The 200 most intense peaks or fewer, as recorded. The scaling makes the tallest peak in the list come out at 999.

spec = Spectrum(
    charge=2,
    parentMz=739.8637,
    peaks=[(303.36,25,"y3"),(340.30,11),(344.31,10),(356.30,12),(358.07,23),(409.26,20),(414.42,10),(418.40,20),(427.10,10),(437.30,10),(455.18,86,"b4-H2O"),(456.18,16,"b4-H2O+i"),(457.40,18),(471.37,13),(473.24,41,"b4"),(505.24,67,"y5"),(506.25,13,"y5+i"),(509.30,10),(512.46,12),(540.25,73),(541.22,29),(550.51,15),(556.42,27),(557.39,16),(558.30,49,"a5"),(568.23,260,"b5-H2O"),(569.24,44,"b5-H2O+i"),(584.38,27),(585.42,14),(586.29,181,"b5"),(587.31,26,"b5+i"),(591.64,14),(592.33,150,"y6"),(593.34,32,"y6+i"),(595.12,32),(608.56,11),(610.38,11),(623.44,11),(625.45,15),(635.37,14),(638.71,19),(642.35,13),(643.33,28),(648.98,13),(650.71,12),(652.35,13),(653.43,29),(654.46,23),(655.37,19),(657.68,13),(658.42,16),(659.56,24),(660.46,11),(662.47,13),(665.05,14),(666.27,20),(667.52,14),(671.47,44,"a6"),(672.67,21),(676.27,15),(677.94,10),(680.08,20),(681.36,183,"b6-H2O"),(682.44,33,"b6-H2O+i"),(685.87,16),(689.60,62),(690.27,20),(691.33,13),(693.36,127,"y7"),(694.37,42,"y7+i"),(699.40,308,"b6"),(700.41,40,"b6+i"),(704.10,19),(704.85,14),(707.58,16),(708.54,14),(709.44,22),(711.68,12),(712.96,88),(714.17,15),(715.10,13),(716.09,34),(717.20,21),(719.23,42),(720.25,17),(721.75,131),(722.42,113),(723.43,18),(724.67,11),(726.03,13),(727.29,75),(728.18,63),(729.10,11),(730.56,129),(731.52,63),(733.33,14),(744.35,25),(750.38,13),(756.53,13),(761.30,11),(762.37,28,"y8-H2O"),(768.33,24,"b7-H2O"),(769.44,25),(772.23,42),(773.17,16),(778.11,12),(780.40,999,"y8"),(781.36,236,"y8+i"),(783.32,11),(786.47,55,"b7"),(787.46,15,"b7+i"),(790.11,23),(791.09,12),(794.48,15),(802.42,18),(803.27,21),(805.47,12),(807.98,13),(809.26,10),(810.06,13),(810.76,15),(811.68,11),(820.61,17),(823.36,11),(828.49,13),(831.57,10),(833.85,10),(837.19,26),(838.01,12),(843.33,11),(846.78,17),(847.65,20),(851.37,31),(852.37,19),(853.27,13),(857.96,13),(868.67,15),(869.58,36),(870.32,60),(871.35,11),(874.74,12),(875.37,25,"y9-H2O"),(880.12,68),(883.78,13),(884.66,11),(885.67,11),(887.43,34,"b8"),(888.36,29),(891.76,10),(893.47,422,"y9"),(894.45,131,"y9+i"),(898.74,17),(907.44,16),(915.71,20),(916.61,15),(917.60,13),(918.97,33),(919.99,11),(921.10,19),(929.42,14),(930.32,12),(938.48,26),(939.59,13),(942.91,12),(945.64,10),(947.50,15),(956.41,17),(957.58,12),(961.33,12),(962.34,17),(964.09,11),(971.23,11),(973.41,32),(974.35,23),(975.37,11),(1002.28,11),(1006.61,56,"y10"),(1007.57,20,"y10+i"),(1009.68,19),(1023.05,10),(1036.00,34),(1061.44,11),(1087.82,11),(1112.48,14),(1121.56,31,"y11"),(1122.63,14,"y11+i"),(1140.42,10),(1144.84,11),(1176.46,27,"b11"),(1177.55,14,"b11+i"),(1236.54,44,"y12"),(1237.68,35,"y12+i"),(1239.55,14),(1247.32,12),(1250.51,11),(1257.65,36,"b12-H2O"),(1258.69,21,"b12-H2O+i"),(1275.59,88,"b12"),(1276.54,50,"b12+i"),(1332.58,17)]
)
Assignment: ELDDLISTSSDVGK
Est. probability: 99%
Runners-up: nothing close
PTMs: none | Elemental formula: C61H103N15O27 | Theoretical neutral mass: 1477.7148 Da | Explained intensity: 56% | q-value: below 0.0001 | Precursor neutral mass: 1477.713 Da | Order not shown by the fragments: E1-L2, S10-D11, G13-K14

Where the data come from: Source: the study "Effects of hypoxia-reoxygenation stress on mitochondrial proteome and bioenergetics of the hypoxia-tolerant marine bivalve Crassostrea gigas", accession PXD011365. Organism of origin: Magallana gigas. The study asks how hypoxia-reoxygenation stress changes mitochondrial function and the mitochondrial proteome and phosphoproteome of the hypoxia-tolerant Pacific oyster. Gill mitochondria from oysters exposed to normoxia (control), 24 h hypoxia, or hypoxia followed by 1 h reoxygenation were analysed. Total mitochondrial proteome (n=3 per condition) and phosphoprotein-enriched fractions (n=5 per condition) were measured. Experimental condition: material: gill mitochondria; extract: phosphoprotein-enriched mitochondrial proteins. Digestion enzyme: trypsin. The fragment scans are low resolution (about ±0.5 m/z).